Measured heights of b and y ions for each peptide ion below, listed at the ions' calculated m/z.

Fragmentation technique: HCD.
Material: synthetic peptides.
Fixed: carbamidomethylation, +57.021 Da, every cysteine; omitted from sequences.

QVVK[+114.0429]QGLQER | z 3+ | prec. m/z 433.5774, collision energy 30
• 175.119 → 1899 (y1)
• 216.614 → 200 (y3^2+)
• 228.134 → 700 (b2)
• 273.156 → 300 (y4^2+)
• 304.162 → 1999 (y2)
• 327.203 → 300 (b3)
• 432.220 → 8900 (y3)
• 486.765 → 1700 (y7^2+)
• 536.299 → 800 (y8^2+)
• 545.304 → 2700 (y4)
• 569.341 → 600 (b4)
• 602.326 → 9999 (y5)
• 730.384 → 3401 (y6)
• 972.522 → 300 (y7)

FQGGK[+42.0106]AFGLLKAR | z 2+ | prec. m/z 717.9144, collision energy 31
• 175.119 → 600 (y1)
• 246.156 → 900 (y2)
• 276.134 → 2099 (b2)
• 333.156 → 500 (b3)
• 374.251 → 900 (y3)
• 487.335 → 800 (y4)
• 523.329 → 300 (y9^2+)
• 551.840 → 400 (y10^2+)
• 560.283 → 100 (b5)
• 580.351 → 2500 (y11^2+)
• 600.419 → 400 (y5)
• 631.320 → 100 (b6)
• 644.380 → 1200 (y12^2+)
• 657.441 → 2800 (y6)
• 778.388 → 100 (b7)
• 804.509 → 3401 (y7)
• 875.546 → 4599 (y8)
• 948.494 → 100 (b9)
• 1045.652 → 700 (y9)
• 1102.673 → 1300 (y10)
• 1159.695 → 9999 (y11)
• 1260.710 → 100 (b12)

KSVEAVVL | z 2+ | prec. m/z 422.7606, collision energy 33
• 132.102 → 7900 (y1)
• 216.134 → 500 (b2)
• 231.170 → 2700 (y2)
• 258.145 → 300 (b5^2+)
• 315.203 → 900 (b3)
• 444.245 → 1200 (b4)
• 515.282 → 6098 (b5)
• 614.351 → 9999 (b6)
• 713.419 → 1700 (b7)

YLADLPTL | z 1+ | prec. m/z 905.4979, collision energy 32
• 233.150 → 1800 (y2)
• 277.155 → 5000 (b2)
• 330.202 → 9999 (y3)
• 348.192 → 1000 (b3)
• 443.286 → 1000 (y4)
• 463.219 → 6401 (b4)
• 576.303 → 800 (b5)
• 673.356 → 100 (b6)

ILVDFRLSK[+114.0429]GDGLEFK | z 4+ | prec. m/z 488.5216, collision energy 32
• 147.113 → 1200 (y1)
• 227.175 → 2300 (b2)
• 294.181 → 3601 (y2)
• 423.224 → 700 (y3)
• 441.271 → 100 (b4)
• 504.272 → 200 (y12^3+)
• 536.308 → 200 (y4)
• 575.637 → 400 (y14^3+)
• 593.329 → 1999 (y5)
• 682.370 → 600 (y11^2+)
• 708.356 → 900 (y6)
• 755.904 → 4299 (y12^2+)
• 765.378 → 2500 (y7)
• 813.418 → 9999 (y13^2+)
• 862.952 → 1800 (y14^2+)
• 1007.516 → 200 (y8)

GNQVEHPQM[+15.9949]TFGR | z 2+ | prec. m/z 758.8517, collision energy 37
• 172.072 → 3332 (b2)
• 175.119 → 2121 (y1)
• 232.140 → 1212 (y2)
• 300.130 → 9999 (b3)
• 379.209 → 2121 (y3)
• 399.199 → 2424 (b4)
• 426.705 → 909 (y7^2+)
• 480.257 → 2121 (y4)
• 495.235 → 909 (y8^2+)
• 528.241 → 606 (b5)
• 665.300 → 3332 (b6)
• 755.350 → 303 (y6)
• 852.403 → 6967 (y7)
• 989.462 → 2121 (y8)
• 1118.505 → 1817 (y9)

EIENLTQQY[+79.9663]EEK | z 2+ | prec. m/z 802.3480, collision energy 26
• 147.113 → 800 (y1)
• 243.134 → 1500 (b2)
• 276.155 → 600 (y2)
• 372.177 → 700 (b3)
• 405.198 → 700 (y3)
• 486.219 → 1100 (b4)
• 503.200 → 500 (y7^2+)
• 559.742 → 500 (y8^2+)
• 599.304 → 1600 (b5)
• 616.763 → 800 (y9^2+)
• 648.228 → 1899 (y4)
• 681.285 → 1899 (y10^2+)
• 700.351 → 200 (b6)
• 776.286 → 2400 (y5)
• 904.345 → 1100 (y6)
• 1005.392 → 9999 (y7)
• 1118.477 → 2099 (y8)
• 1232.520 → 2700 (y9)
• 1328.541 → 200 (b10)
• 1361.562 → 1300 (y10)

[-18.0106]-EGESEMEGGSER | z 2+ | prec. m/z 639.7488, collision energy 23
• 175.119 → 1000 (y1)
• 298.103 → 1200 (b3)
• 304.162 → 400 (y2)
• 385.135 → 1300 (b4)
• 391.194 → 2600 (y3)
• 448.215 → 1700 (y4)
• 491.201 → 1000 (y9^2+)
• 505.237 → 9999 (y5)
• 514.178 → 5097 (b5)
• 634.279 → 8700 (y6)
• 645.218 → 1899 (b6)
• 765.320 → 7699 (y7)
• 774.261 → 600 (b7)
• 894.362 → 1100 (y8)
• 981.394 → 400 (y9)